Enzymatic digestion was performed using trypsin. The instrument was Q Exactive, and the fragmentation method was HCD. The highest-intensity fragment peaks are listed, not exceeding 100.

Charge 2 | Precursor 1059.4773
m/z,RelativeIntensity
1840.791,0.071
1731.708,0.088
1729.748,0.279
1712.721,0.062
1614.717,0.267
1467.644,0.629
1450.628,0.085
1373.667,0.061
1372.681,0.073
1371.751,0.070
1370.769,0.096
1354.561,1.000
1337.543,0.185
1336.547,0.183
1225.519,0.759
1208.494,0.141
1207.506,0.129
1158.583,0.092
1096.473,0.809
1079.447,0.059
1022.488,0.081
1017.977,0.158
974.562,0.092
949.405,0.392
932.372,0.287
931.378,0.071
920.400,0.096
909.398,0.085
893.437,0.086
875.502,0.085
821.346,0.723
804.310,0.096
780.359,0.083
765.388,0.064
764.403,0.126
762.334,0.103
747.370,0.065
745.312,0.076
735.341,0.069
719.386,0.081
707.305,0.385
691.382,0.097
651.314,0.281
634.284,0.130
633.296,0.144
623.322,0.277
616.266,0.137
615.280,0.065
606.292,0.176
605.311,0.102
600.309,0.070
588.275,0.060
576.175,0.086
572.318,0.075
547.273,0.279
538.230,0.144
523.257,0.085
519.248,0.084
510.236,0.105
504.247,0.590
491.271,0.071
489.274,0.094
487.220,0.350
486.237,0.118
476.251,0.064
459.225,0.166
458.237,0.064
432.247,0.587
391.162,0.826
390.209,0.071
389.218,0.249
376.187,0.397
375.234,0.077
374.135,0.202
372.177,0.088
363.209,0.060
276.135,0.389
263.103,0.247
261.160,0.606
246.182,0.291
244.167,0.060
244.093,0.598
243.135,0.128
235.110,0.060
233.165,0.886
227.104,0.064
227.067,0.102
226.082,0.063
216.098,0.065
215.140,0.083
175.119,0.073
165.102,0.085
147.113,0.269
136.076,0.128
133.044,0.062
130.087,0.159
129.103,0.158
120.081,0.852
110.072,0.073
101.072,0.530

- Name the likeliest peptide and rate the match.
  LFQDFLEEFQNC[+57.0215]DGEVK, 99%

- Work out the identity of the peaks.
  immonium Q 101.072, immonium F 120.081, y1-H2O 129.103, y1-NH3 130.087, immonium C(cam) 133.044, y1 147.113, internal-LE-CO 215.140, internal-QD-CO 216.098, a2 233.165, internal-DF-CO 235.110, internal-LE 243.135, internal-QD 244.093, y2 246.182, b2 261.160, internal-DF 263.103, internal-FQ 276.135, internal-LEE 372.177, internal-DFL 376.187, b3 389.218, internal-FQD 391.162, y4 432.247, a4 476.251, b4-H2O 486.237, b4-NH3 487.220, b4 504.247, internal-FLEE 519.248, internal-FQDF 538.230, y5 547.273, a5 623.322, b5-NH3 634.284, b5 651.314, y6 707.305, b6-NH3 747.370, b6 764.403, y7 821.346, b7 893.437, y15-H2O^2 920.400, y8-NH3 932.372, y8 949.405, b8 1022.488, y9-NH3 1079.447, y9 1096.473, y10-H2O 1207.506, y10-NH3 1208.494, y10 1225.519, y11-H2O 1336.547, y11-NH3 1337.543, y11 1354.561, y12-NH3 1450.628, y12 1467.644, y13 1614.717, y14-NH3 1712.721, y14 1729.748

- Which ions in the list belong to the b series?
  b2, b3, b4, b5, b6, b7 and b8.